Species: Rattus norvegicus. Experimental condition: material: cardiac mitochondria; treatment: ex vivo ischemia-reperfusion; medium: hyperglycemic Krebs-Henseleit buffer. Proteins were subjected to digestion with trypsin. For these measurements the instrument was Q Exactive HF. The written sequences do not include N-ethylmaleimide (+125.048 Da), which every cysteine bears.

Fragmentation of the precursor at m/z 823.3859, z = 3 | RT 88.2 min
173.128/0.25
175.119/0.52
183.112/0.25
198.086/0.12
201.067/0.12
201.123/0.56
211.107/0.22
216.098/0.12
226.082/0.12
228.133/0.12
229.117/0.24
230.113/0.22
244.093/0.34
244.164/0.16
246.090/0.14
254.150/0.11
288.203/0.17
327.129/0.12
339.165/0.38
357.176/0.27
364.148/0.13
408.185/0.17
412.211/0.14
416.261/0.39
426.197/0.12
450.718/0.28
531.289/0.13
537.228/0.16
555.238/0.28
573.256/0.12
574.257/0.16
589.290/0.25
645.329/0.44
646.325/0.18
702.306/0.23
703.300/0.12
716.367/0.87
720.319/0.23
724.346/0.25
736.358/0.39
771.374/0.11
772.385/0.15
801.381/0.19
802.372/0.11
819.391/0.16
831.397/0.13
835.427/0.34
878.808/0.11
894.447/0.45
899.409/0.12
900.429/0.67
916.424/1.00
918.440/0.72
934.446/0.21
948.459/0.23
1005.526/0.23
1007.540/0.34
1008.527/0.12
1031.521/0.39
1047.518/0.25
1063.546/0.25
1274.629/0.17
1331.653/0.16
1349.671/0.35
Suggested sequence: EVQSEFVEVM[+15.9949]NEIW[+15.9949]ANDQIR [highly likely, 90%]
PTMs: oxidation on M10 and oxidation on W14
Precursor mass error: +1.3 ppm
Neutral mass: 2467.136 Da
Stretches of unproven order: E1-V2, S4-E5, E8-M10, N11-E12
Peaks accounted for: 175.119 [y1]; 198.086 [internal QS-H2O]; 201.123 [a2]; 211.107 [b2-H2O]; 216.098 [internal QS]; 226.082 [internal NE-H2O]; 228.133 [internal VQ]; 229.117 [b2]; 244.093 [internal NE]; 288.203 [y2]; 339.165 [b3-H2O]; 357.176 [b3]; 364.148 [internal SEF]; 416.261 [y3]; 426.197 [b4-H2O]; 450.718 [y7-H2O^2]; 531.289 [y4]; 555.238 [b5-H2O]; 573.256 [b5]; 645.329 [y5]; 702.306 [b6-H2O]; 703.300 [b6-NH3]; 716.367 [y6]; 720.319 [b6]; 801.381 [b7-H2O]; 802.372 [b7-NH3]; 819.391 [b7]; 900.429 [y7-H2O]; 918.440 [y7]; 948.459 [y15^2]; 1031.521 [y8]; 1274.629 [y10]